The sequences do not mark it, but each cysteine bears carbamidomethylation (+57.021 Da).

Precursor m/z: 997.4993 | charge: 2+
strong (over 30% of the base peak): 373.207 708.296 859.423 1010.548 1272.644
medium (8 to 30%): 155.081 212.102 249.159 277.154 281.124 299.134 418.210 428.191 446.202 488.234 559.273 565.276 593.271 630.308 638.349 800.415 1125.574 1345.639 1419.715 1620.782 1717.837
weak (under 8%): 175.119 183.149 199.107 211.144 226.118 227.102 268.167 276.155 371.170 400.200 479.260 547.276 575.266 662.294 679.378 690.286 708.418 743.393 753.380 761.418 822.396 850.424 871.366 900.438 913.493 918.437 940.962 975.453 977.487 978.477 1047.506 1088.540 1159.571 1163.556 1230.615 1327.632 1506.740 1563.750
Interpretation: LYPGGSFFDPLGLAADPEK
Confidence in the match: 0.99
Chemical formula: C94H136N20O28
Monoisotopic mass: 1992.9833 Da
Precursor error: +0.4 ppm
Share of listed intensity explained: 67%
Bond coverage: 15 of 18
Neutral mass: 1992.984 Da
Order not shown by the fragments: G4-S6, E18-K19
Assignments:
- 859.423: y17^2
- 1010.548: y10
- 373.207: y3
- 1272.644: y12
- 1125.574: y11
- 249.159: a2
- 630.308: y6
- 800.415: y8
- 299.134: internal-PGGS
- 212.102: internal-PGG
- 1717.837: y17
- 1419.715: y13
- 488.234: y4
- 593.271: internal-PGGSFF
- 446.202: internal-PGGSF
- 559.273: y5
- 1620.782: y16
- 277.154: b2
- 155.081: internal-PG
- 227.102: internal-PE
- 743.393: y7
- 850.424: y17-H2O^2
- 940.962: y18^2
- 183.149: internal-PL-CO
- 913.493: y9
- 211.144: internal-PL
- 199.107: internal-PE-CO
- 276.155: y2
- 268.167: internal-PLG

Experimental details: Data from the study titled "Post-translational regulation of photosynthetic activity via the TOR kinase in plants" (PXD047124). The sample was prepared from Nicotiana benthamiana. Sample details: material: leaf; treatment: biotin labelling; time: 2 h; extract: streptavidin enrichment of biotinylated proteins. Proteins were subjected to digestion with trypsin. MS/MS on Q Exactive, fragmentation by HCD.